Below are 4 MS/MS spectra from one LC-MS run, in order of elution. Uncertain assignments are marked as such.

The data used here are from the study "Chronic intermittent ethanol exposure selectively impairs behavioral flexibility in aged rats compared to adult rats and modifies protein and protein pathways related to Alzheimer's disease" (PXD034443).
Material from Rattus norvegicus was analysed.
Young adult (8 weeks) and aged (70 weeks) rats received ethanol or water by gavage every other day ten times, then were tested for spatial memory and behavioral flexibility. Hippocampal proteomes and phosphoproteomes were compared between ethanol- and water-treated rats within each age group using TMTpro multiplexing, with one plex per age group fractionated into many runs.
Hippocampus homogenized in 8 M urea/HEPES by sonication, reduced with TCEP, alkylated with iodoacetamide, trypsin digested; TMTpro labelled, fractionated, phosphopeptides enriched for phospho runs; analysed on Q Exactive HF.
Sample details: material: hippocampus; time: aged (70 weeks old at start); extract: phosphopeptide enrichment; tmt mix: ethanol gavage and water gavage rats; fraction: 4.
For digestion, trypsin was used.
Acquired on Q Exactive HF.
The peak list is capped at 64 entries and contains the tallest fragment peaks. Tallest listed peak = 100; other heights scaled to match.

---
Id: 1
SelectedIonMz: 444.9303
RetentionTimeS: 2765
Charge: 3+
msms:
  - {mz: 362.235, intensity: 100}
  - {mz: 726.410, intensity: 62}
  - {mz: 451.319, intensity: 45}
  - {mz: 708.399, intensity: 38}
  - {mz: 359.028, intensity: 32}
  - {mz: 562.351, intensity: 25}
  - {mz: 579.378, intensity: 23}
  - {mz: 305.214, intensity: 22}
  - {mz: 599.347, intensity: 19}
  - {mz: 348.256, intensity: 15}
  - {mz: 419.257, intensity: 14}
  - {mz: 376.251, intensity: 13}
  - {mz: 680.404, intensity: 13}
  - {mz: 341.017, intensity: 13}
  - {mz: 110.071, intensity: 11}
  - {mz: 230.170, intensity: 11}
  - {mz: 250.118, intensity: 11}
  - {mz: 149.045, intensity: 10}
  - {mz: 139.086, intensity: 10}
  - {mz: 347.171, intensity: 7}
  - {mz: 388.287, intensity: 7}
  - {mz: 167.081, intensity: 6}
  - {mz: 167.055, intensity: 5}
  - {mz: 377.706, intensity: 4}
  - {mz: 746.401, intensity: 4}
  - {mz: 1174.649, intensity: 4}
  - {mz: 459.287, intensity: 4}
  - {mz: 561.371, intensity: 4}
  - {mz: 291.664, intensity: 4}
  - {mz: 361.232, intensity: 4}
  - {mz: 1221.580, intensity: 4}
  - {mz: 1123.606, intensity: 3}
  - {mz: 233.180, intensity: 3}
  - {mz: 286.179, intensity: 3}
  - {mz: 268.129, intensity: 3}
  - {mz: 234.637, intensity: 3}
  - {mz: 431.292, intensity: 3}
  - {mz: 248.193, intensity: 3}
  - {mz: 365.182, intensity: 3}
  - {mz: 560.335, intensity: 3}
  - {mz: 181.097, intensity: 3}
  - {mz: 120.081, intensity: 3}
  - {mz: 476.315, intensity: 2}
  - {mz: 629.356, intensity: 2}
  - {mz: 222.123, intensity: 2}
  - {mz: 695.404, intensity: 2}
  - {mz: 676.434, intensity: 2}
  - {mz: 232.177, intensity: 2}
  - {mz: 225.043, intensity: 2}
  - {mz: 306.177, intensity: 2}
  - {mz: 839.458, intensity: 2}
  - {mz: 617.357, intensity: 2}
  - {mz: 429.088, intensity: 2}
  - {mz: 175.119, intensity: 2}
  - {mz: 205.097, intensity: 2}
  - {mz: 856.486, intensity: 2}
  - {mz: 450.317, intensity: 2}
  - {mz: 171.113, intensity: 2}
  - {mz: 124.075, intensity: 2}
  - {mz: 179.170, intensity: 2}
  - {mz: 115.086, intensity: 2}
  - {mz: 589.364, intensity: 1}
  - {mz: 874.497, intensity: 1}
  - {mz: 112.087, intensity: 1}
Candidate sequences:
1. [+304.2071]-GPES[-18.0106]PQK[+304.2071]	leaning
2. [+304.2071]-GPE[-18.0106]SPQK[+304.2071]	doubtful
The site of the modification is ambiguous.
Measured neutral mass: 1331.769 Da
Peaks accounted for (best match): 451.319 = y1 +K[+304.2071] | 579.378 = y2 +Q | 676.434 = y3 +P | 874.497 = y5 +ES[-18.0106] | 362.235 = b1 +[+304.2071]-G | 459.287 = b2 +P | 561.371 = y2-H2O | 562.351 = y2-NH3 | 856.486 = y5-H2O | 431.292 = a2 | 560.335 = a3 | 305.214 = cleaved tag

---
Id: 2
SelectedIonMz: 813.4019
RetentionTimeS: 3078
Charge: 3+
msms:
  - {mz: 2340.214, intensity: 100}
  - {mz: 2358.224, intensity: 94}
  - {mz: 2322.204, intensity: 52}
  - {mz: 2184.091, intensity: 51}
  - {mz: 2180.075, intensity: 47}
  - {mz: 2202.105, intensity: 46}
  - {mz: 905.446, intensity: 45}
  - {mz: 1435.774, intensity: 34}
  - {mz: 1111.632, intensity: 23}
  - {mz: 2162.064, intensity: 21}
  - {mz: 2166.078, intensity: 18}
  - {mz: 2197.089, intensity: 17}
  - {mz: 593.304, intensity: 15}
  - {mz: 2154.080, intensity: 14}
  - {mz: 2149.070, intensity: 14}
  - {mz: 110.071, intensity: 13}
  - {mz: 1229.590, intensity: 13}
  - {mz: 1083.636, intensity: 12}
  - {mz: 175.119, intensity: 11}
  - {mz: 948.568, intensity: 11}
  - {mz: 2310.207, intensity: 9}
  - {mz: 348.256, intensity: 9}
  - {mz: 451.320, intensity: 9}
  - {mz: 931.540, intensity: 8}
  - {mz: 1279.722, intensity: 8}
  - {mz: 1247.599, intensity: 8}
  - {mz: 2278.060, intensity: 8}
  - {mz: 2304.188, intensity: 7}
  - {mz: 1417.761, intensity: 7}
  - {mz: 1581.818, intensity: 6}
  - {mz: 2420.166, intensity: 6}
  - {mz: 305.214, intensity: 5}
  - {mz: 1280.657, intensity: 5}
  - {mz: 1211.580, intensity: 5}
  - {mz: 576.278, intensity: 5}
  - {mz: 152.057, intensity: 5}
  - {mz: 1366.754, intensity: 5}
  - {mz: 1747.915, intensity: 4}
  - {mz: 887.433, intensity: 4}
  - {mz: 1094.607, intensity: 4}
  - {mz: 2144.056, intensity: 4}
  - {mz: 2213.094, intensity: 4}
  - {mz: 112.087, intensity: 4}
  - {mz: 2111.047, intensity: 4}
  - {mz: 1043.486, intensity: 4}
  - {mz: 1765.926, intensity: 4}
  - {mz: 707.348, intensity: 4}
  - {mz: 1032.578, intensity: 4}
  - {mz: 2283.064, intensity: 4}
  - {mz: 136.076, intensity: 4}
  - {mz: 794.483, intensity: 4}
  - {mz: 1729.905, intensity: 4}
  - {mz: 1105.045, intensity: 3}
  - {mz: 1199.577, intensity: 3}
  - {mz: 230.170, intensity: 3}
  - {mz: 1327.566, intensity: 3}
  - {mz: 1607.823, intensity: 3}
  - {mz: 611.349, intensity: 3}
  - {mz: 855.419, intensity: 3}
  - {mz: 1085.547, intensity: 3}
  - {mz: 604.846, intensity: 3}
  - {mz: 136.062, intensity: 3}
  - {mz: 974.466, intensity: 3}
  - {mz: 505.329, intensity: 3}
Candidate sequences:
1. [+304.2071]-PVRPGHYPASS[+79.9663]PTNPYGTR	confident
Molecular formula: C99[13C]7H162N29[15N]2O33P | Explained intensity: 29% | Measured neutral mass: 2437.184 Da
Peaks accounted for: 175.119 = y1 +R | 593.304 = y5 | 707.348 = y6 +N | 905.446 = y8 +PT | 1327.566 = y12 | 948.568 = b6 | 1111.632 = b7 +Y | 604.846 = b8++ +P | 1279.722 = b9 +A | 1366.754 = b10 +S | 576.278 = y5-NH3 | 887.433 = y8-H2O | 974.466 = y9-H3PO4 | 1229.590 = y12-H3PO4 | 794.483 = b5-NH3 | 931.540 = b6-NH3 | 1094.607 = b7-NH3 | 1435.774 = b11-H3PO4 | 1747.915 = b14-H3PO4 | 1083.636 = a7 | 110.071 = imm H | 112.087 = imm R-NH3 | 136.076 = imm Y | 305.214 = cleaved tag

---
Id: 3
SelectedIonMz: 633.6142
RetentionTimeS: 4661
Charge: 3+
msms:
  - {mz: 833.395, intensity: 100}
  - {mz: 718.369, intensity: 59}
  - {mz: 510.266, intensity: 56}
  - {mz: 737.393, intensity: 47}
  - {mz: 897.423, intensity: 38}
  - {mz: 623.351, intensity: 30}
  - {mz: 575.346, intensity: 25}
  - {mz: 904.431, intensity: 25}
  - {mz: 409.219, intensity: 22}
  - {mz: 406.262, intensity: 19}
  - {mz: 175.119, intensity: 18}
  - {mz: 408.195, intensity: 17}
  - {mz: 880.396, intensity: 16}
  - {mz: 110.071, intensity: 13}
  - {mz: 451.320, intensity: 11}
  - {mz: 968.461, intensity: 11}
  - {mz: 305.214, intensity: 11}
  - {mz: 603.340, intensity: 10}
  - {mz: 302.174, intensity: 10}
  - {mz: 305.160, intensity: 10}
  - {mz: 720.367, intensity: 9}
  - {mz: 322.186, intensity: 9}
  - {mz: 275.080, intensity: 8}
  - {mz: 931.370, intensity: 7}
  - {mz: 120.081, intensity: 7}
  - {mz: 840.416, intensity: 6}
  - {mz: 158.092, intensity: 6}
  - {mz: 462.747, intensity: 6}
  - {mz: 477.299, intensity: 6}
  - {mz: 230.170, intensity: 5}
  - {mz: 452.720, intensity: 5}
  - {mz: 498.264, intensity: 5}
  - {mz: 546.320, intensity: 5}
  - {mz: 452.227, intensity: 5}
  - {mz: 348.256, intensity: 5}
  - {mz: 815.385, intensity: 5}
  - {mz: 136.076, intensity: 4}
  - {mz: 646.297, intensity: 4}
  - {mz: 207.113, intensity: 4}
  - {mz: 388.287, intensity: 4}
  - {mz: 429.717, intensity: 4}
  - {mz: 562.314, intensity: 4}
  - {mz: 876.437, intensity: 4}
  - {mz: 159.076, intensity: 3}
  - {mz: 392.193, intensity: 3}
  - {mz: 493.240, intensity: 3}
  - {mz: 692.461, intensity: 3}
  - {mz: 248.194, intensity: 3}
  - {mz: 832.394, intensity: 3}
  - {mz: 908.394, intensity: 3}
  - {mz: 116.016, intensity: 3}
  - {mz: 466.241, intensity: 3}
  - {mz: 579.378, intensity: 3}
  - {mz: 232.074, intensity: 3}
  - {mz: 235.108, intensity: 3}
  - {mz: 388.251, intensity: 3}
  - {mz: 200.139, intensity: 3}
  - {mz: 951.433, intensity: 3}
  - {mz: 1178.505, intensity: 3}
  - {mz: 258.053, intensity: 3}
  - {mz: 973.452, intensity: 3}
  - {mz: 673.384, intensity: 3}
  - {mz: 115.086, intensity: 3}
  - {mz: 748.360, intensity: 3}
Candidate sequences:
1. [+304.2071]-TAS[+79.9663]GDDAC[+57.0215]NLTSFR	confident
Molecular formula: C68[13C]7H121N20[15N]2O31PS | Explained intensity: 75% | Measured neutral mass: 1897.821 Da
Peaks accounted for: 175.119 = y1 +R | 322.186 = y2 +F | 409.219 = y3 +S | 510.266 = y4 +T | 623.351 = y5 +L | 737.393 = y6 +N | 897.423 = y7 +C[+57.0215] | 968.461 = y8 +A | 406.262 = b1 +[+304.2071]-T | 477.299 = b2 +A | 931.370 = b6 | 158.092 = y1-NH3 | 305.160 = y2-NH3 | 392.193 = y3-NH3 | 493.240 = y4-NH3 | 720.367 = y6-NH3 | 880.396 = y7-NH3 | 951.433 = y8-NH3 | 546.320 = b3-H3PO4 | 603.340 = b4-H3PO4 | 718.369 = b5-H3PO4 | 833.395 = b6-H3PO4 | 904.431 = b7-H3PO4 | 1178.505 = b9-H3PO4 | 207.113 = internal-SF-CO | 232.074 = internal-AC[+57.0215] | 235.108 = internal-SF | 275.080 = internal-C[+57.0215]N | 120.081 = imm F | 305.214 = cleaved tag

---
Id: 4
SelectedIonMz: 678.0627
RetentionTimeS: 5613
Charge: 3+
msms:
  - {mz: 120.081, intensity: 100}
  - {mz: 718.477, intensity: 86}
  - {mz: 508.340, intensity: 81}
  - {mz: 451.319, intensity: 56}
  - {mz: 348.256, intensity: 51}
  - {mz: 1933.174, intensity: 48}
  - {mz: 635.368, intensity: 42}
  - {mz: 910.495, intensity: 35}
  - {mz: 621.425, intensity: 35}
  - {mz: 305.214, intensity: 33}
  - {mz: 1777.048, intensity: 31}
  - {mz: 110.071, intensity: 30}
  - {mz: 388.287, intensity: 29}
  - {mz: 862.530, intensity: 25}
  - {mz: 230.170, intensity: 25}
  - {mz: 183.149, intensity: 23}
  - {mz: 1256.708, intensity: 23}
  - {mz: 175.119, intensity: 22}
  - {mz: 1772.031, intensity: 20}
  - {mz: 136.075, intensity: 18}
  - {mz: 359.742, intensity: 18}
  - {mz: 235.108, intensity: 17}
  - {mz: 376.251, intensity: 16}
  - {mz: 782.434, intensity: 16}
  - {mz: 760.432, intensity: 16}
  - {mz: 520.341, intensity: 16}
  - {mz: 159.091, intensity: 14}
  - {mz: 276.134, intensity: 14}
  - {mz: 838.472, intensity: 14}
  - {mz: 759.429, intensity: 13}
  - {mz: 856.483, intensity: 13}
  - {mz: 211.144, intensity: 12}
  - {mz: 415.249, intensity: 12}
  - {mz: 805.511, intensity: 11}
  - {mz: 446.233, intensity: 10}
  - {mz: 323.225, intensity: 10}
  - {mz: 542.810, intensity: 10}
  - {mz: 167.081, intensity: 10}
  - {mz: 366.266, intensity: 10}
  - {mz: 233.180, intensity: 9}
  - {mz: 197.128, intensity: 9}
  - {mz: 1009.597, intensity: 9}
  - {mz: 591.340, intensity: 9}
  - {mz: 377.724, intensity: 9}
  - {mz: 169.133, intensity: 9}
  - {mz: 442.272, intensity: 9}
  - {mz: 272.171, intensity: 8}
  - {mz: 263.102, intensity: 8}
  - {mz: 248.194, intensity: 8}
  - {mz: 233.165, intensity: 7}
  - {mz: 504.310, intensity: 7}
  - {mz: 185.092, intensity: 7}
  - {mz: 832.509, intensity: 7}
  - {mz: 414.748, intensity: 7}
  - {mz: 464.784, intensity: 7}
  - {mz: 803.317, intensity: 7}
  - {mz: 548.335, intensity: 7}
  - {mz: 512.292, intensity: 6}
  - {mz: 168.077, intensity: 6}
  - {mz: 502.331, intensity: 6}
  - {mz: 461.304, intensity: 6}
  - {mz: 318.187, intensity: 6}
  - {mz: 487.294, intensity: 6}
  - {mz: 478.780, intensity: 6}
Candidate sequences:
1. SK[+304.2071]DFQLFGSPLGK[+304.2071]	confident
Molecular formula: C82[13C]14H152N18[15N]4O25 | Explained intensity: 54% | Measured neutral mass: 2031.166 Da
Peaks accounted for: 451.319 = y1 +K[+304.2071] | 508.340 = y2 +G | 621.425 = y3 +L | 718.477 = y4 +P | 359.742 = y4++ | 805.511 = y5 +S | 862.530 = y6 +G | 1009.597 = y7 +F | 520.341 = b2 +SK[+304.2071] | 635.368 = b3 +D | 318.187 = b3++ | 782.434 = b4 +F | 910.495 = b5 +Q | 512.292 = b6++ +L | 502.331 = b2-H2O | 167.081 = internal-SP-H2O | 183.149 = internal-PL-CO | 185.092 = internal-SP | 211.144 = internal-PL | 235.108 = internal-DF-CO | 263.102 = internal-DF | 276.134 = internal-FQ | 548.335 = internal-K[+304.2071]D | 120.081 = imm F | 305.214 = cleaved tag